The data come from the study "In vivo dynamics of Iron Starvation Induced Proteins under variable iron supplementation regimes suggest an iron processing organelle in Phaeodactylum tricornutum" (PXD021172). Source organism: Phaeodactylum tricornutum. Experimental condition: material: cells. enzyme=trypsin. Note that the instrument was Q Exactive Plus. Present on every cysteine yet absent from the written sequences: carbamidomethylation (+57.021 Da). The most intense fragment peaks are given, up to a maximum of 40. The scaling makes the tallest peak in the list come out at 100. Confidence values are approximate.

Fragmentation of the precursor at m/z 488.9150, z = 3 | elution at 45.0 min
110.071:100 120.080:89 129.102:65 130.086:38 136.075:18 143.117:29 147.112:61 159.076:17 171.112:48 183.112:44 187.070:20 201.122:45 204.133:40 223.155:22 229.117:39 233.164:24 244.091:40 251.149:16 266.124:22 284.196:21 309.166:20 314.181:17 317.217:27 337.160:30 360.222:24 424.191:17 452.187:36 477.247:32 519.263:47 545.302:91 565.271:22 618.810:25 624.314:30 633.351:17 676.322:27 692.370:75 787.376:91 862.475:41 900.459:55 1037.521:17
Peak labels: 147.112 y1 | 317.217 y3 | 477.247 y4 | 624.314 y5 | 787.376 y6 | 900.459 y7 | 1037.521 y8 | 519.263 y8^2 | 618.810 y11^2 | 676.322 y12^2 | 229.117 b2 | 565.271 b6 | 129.102 y1-H2O | 130.086 y1-NH3 | 201.122 a2 | 143.117 internal GL-CO | 159.076 internal DA-CO | 171.112 internal GL | 187.070 internal DA | 223.155 internal HI-CO | 244.091 internal DAG | 251.149 internal HI | 266.124 internal GAH | 337.160 internal AGAH | 110.071 immonium H | 120.080 immonium F | 136.075 immonium Y
Call: LDAGAHIYFCGLK, secure, 99%
Modifications: only the fixed ones
Chemical formula: C67H101N17O18S
Monoisotopic mass: 1463.7231 Da
Precursor neutral mass: 1463.723 Da